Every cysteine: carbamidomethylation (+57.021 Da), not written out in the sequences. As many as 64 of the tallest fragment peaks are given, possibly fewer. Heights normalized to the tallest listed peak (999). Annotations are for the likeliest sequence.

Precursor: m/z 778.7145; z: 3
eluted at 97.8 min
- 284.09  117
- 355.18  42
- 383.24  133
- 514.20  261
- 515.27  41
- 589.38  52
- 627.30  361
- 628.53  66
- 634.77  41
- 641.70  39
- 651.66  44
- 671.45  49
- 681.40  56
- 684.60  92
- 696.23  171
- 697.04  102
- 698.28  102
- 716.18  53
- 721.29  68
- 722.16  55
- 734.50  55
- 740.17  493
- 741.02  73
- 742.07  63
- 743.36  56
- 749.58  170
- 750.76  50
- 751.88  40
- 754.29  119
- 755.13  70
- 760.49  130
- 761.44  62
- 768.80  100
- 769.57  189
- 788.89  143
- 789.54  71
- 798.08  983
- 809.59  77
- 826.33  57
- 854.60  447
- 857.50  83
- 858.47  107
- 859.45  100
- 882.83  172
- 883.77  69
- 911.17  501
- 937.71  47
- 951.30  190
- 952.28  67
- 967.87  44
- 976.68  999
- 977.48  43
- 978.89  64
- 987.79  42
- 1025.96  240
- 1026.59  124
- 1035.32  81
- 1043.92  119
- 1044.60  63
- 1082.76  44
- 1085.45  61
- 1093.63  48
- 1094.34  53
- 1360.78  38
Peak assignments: 826.33 is y8+; 749.58 is y14++; 798.08 is y15++ +P; 854.60 is y16++ +L; 911.17 is y17++ +L; 976.68 is y18++ +M; 1025.96 is y19++ +V; 684.60 is y19+++; 1082.76 is y20++ +L; 284.09 is b3+ +[Delta:H(2)C(2)]-SGL; 383.24 is b4+ +V; 514.20 is b5+ +M; 627.30 is b6+ +L; 788.89 is y15-H2O++; 355.18 is a4+; 515.27 is b5+ iso1
Candidate: [Delta:H(2)C(2)]-SGLVMLLPHGYEGQGPEHSSGR
Probability: 35%
Precursor neutral mass: 2333.122 Da

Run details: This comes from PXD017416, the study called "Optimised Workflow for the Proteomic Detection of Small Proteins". Biological source: Bacillus subtilis subsp. subtilis str. 168. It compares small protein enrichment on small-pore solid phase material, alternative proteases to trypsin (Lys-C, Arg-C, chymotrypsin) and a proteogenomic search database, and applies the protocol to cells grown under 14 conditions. Conditions of this sample: strain: 168 trp+; material: cells; extract: trypsin digest; method: LTQ Orbitrap Elite, CID. Peptides were produced with trypsin as the protease. Ions fragmented via CID. Low-resolution MS/MS; allow 0.5 m/z on fragment masses.